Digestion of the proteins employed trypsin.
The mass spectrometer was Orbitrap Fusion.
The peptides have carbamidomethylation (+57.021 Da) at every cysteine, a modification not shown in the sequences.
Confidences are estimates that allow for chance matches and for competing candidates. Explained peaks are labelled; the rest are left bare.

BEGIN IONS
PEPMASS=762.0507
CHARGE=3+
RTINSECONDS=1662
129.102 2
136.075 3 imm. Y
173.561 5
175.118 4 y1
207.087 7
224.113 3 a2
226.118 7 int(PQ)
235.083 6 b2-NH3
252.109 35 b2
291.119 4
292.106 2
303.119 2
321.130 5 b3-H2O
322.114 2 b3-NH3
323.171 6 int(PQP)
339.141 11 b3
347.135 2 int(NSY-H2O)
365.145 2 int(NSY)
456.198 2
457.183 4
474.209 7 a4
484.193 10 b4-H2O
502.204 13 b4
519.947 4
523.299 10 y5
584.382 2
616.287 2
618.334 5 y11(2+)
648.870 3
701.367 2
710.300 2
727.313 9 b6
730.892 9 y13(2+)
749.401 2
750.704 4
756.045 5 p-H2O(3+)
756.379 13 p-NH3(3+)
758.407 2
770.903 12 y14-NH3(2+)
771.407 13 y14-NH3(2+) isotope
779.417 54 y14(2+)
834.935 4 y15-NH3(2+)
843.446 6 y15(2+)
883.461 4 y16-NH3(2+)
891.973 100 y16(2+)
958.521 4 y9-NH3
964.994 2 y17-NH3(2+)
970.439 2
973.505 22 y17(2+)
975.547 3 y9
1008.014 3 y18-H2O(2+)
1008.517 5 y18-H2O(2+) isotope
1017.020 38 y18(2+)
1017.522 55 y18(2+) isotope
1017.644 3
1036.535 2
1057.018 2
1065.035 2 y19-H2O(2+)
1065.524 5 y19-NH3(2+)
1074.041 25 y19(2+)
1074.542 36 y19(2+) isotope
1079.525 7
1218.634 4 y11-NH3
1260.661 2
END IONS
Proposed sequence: HNSYPQPPQPYPAQRPPGPR, 0.99
Modifications: none
Calculated mass: 2283.1297 Da
Precursor mass error: +0.2 ppm
Explained intensity: 89%
Backbone bonds with an ion: 11 of 19
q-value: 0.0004
Neutral mass: 2283.130 Da
Residues the ladder does not order: P8-Q9, P10-Y11, P12-R15, P16-P19